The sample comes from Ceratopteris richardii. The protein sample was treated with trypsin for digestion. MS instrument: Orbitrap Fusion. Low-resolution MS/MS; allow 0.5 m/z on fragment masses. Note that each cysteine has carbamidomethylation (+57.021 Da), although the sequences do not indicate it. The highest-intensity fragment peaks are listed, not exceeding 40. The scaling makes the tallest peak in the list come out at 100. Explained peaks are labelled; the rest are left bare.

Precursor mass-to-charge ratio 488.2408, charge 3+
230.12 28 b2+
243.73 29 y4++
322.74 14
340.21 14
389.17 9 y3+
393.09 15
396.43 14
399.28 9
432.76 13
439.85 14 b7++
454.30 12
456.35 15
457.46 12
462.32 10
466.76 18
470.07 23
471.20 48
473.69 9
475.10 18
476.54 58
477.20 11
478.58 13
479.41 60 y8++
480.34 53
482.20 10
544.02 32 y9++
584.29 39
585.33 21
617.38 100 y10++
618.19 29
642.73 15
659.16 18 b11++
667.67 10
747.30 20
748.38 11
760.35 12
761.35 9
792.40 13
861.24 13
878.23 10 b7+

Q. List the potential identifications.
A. DNFEKEDVPLEK
ID confidence: 99%

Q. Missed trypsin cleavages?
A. n = 1; after K5.